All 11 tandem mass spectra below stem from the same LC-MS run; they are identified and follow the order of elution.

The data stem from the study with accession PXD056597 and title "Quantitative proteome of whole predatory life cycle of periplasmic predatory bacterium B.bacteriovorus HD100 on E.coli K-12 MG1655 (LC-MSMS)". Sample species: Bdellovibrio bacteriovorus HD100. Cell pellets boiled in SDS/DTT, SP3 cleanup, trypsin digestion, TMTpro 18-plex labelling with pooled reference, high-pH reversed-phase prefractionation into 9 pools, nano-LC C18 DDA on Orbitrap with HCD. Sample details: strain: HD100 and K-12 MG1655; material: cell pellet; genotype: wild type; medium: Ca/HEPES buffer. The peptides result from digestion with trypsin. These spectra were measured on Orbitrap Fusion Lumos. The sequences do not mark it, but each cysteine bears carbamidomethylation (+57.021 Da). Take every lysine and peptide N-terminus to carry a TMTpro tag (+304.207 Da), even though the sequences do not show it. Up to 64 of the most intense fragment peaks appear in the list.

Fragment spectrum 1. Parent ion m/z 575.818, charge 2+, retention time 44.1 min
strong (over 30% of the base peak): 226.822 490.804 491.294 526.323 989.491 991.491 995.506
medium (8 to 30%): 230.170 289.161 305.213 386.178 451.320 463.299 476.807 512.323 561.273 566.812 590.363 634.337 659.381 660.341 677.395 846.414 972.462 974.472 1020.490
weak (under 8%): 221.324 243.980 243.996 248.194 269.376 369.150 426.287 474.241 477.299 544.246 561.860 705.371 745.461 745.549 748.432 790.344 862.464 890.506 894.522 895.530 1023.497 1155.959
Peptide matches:
- WVSANNR (99%)
Theoretical neutral mass: 1149.6215 Da
Intensity explained: 23%
Species: Bdellovibrio bacteriovorus
Measured neutral mass: 1149.621 Da
Residues the ladder does not order: N6-R7
Annotation:
y2: 289.161
y4: 474.241
y5: 561.273
y6: 660.341
b1: 491.294
b2: 590.363
b3: 677.395
b4: 748.432
b5: 862.464
y3-17: 386.178
y5-17: 544.246
b3-18: 659.381
a1: 463.299
parent-18^2: 566.812
whole tag: 305.213

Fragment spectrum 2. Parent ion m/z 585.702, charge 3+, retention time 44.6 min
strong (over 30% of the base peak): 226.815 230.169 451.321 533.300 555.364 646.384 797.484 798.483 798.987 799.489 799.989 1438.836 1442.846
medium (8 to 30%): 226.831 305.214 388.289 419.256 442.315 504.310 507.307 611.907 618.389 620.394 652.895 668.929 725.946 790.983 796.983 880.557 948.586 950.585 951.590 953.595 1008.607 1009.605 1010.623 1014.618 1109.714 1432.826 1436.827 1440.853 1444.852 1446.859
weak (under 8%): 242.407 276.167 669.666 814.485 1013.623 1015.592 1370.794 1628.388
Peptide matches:
- NNLPEKK (99%)
Theoretical neutral mass: 1754.0872 Da
Intensity explained: 24%
Species: Bdellovibrio bacteriovorus
Measured neutral mass: 1754.084 Da
Residues the ladder does not order: P4-E5
Annotation:
y1: 451.321
y2^2: 442.315
y4: 1109.714
y4^2: 555.364
y5^2: 611.907
y6^2: 668.929
b1: 419.256
b2: 533.300
b3: 646.384
b6^2: 652.895
a3: 618.389
whole tag: 305.214

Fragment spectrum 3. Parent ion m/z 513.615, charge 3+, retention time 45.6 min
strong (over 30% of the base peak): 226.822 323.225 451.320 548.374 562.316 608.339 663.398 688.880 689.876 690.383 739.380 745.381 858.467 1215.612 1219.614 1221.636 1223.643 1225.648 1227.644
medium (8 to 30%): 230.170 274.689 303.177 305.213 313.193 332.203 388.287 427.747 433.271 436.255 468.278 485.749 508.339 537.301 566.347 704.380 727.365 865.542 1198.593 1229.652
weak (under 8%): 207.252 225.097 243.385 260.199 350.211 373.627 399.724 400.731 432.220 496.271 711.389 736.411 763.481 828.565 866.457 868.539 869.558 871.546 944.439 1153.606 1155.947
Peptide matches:
- MTAMHPDK (99%)
Theoretical neutral mass: 1537.8242 Da
Intensity explained: 23%
Species: Bdellovibrio bacteriovorus
Measured neutral mass: 1537.823 Da
Residues the ladder does not order: none
Annotation:
y1: 451.320
y2: 566.347
y3: 663.398
y3^2: 332.203
y4^2: 400.731
b1: 436.255
b2: 537.301
b3: 608.339
b4: 739.380
a4: 711.389
whole tag: 305.213

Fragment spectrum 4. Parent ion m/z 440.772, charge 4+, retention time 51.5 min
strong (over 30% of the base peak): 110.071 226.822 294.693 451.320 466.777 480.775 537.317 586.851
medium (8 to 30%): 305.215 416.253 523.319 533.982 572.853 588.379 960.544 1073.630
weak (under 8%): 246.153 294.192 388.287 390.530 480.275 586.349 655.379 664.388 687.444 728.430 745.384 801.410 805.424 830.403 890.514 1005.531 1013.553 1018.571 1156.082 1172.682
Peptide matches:
- QRLEEIVHK (99%)
Theoretical neutral mass: 1759.0601 Da
Intensity explained: 63%
Species: Bdellovibrio bacteriovorus
Measured neutral mass: 1759.059 Da
Residues the ladder does not order: Q1-R2, L3-E4
Annotation:
y1: 451.320
y2: 588.379
y2^2: 294.693
y3: 687.444
y7^2: 586.349
b4^2: 416.253
b5: 960.544
b5^2: 480.775
b6: 1073.630
b6^2: 537.317
b7^2: 586.851
b8^2: 655.379
imm(H): 110.071
whole tag: 305.215

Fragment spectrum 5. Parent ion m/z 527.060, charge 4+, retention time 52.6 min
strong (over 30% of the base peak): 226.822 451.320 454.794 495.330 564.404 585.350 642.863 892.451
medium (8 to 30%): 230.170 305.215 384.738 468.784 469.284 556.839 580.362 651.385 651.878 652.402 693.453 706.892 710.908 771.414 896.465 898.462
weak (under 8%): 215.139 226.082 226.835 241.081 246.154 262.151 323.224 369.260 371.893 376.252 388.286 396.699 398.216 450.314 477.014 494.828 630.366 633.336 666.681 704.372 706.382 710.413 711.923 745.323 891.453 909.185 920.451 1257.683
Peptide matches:
- KGGGFGGDQELK (99%)
Theoretical neutral mass: 2104.2098 Da
Intensity explained: 45%
Species: Bdellovibrio bacteriovorus
Measured neutral mass: 2104.211 Da
Residues the ladder does not order: F5-G6
Annotation:
y1: 451.320
y2: 564.404
y3: 693.453
b1^2: 369.260
b4^2: 454.794
b6^2: 556.839
b7^2: 585.350
b8^2: 642.863
b9^2: 706.892
b10^2: 771.414
whole tag: 305.215

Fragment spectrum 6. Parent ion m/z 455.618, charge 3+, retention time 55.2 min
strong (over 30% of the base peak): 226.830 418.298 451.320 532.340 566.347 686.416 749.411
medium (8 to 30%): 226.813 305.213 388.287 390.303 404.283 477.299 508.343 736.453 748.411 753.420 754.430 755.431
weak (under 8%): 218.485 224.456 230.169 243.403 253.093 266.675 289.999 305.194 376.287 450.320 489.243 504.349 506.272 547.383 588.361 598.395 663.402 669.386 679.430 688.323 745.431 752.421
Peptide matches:
- INPGIDK (99%)
Theoretical neutral mass: 1363.8320 Da
Intensity explained: 52%
Species: Bdellovibrio bacteriovorus
Measured neutral mass: 1363.832 Da
Residues the ladder does not order: none
Annotation:
y1: 451.320
y2: 566.347
y3: 679.430
y4: 736.453
b1: 418.298
b2: 532.340
b4: 686.416
b4-17: 669.386
a1: 390.303
a2: 504.349
whole tag: 305.213

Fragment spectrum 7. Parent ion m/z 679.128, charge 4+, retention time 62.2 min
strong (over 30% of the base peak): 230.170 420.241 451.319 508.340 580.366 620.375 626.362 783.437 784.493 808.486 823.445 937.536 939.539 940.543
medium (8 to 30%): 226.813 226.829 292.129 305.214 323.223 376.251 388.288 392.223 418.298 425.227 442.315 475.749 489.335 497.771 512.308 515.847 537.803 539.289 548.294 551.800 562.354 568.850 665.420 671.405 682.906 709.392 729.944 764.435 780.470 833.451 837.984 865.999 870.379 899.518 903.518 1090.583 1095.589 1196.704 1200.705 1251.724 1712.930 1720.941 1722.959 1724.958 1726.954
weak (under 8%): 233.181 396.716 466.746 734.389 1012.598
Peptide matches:
- LSGM(ox)TGTADTEAVEFKK (99%)
Theoretical neutral mass: 2712.4826 Da
Intensity explained: 19%
Species: Bdellovibrio bacteriovorus
Measured neutral mass: 2712.483 Da
Residues the ladder does not order: S2-G3, T5-A8, A12-V13
Annotation:
y1: 451.319
y2^2: 442.315
y3^2: 515.847
y4^2: 580.366
y6^2: 665.420
y7^2: 729.944
y8^2: 780.470
y9^2: 837.984
b1: 418.298
b3: 562.354
b4: 709.392
whole tag: 305.214
Likely also present: DGNKLDLYGK (3+, m/z 679.07): y2 508.340, y3 671.405, y4 784.493, y5 899.518, y6 1012.598, b6 1251.724

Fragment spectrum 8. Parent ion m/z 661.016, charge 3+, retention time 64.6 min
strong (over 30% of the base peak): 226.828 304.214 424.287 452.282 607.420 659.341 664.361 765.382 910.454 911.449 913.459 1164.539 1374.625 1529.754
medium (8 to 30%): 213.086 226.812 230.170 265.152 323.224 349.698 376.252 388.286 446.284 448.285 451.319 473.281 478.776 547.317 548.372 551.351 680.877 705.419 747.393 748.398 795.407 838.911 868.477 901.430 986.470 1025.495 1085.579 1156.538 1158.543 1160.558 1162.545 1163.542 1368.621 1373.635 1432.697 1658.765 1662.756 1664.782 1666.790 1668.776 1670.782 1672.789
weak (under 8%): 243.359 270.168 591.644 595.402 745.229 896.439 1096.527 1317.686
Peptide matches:
- FPDMTEAYDKR (99%)
Theoretical neutral mass: 1980.0272 Da
Intensity explained: 45%
Measured neutral mass: 1980.026 Da
Residues the ladder does not order: Y8-D9, K10-R11
Annotation:
y2: 607.420
y2^2: 304.214
y5^2: 478.776
y6: 1085.579
y8: 1317.686
y8^2: 659.341
y9: 1432.697
y10: 1529.754
y10^2: 765.382
b1: 452.282
b3: 664.361
b4: 795.407
b6: 1025.495
b7: 1096.527
b9: 1374.625
y3-17: 705.419
y4-17: 868.477
a1: 424.287
int. PD: 213.086

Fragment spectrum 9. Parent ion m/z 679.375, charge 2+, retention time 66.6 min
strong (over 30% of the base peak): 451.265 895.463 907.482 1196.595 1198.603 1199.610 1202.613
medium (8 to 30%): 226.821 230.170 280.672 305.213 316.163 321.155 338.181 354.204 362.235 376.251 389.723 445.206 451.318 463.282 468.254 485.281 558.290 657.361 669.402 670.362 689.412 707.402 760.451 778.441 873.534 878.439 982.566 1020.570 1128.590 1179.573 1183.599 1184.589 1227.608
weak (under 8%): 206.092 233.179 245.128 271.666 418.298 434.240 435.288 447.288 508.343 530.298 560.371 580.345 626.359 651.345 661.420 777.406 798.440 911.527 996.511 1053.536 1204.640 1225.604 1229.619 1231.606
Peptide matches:
- GTPFAEIYR (99%)
Theoretical neutral mass: 1356.7362 Da
Intensity explained: 30%
Species: Bdellovibrio bacteriovorus
Measured neutral mass: 1356.735 Da
Residues the ladder does not order: P3-F4, Y8-R9
Annotation:
y2: 338.181
y3: 451.265
y5: 651.345
y7: 895.463
y8: 996.511
b1: 362.235
b2: 463.282
b4: 707.402
b5: 778.441
b6: 907.482
b7: 1020.570
y2-17: 321.155
y3-17: 434.240
y7-17: 878.439
a2: 435.288
parent-18^2: 670.362
int. PFA: 316.163
int. PFAE: 445.206
int. PFAEI: 558.290
whole tag: 305.213

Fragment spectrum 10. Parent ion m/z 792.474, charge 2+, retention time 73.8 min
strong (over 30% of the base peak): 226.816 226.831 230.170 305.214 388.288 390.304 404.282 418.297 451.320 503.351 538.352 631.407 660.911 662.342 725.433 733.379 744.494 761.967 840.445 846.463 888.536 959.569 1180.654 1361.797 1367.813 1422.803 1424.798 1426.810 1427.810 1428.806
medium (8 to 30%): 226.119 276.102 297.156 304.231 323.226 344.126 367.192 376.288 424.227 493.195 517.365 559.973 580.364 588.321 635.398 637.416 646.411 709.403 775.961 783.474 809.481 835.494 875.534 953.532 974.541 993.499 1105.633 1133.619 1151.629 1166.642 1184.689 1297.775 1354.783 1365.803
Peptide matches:
- VVQLMEEK (90%)
Theoretical neutral mass: 1582.9250 Da
Intensity explained: 24%
Species: Bdellovibrio bacteriovorus
Measured neutral mass: 1582.933 Da
Residues the ladder does not order: none
Annotation:
y1: 451.320
y2: 580.364
y3: 709.403
y4: 840.445
y5: 953.532
y7: 1180.654
b1: 404.282
b2: 503.351
b3: 631.407
b4: 744.494
b5: 875.534
b7: 1133.619
a1: 376.288
whole tag: 305.214

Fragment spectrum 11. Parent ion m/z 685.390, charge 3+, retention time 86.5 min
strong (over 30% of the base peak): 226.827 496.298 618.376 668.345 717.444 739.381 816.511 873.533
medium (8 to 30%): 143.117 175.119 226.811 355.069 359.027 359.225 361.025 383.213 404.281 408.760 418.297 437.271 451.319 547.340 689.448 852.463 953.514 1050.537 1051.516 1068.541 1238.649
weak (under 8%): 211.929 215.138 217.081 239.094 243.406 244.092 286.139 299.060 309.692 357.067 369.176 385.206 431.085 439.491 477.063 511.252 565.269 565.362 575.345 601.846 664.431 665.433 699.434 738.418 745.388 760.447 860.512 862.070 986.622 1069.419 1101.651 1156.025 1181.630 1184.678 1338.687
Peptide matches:
- LEAVVGIDTLAGDIAHR (99%)
Theoretical neutral mass: 2053.1492 Da
Intensity explained: 68%
Species: Bdellovibrio bacteriovorus
Measured neutral mass: 2053.148 Da
Residues the ladder does not order: G12-D13, A15-H16
Annotation:
y1: 175.119
y3: 383.213
y4: 496.298
y6: 668.345
y7: 739.381
y8: 852.463
y9: 953.514
y10: 1068.541
y11: 1181.630
y12: 1238.649
b1: 418.297
b2: 547.340
b3: 618.376
b4: 717.444
b5: 816.511
b6: 873.533
b7: 986.622
b8: 1101.651
y10-18: 1050.537
y10-17: 1051.516
b4-18: 699.434
b9-18: 1184.678
a4: 689.448
int. TL: 215.138
int. DT: 217.081
int. AGD: 244.092
int. GID: 286.139
int. VGID: 385.206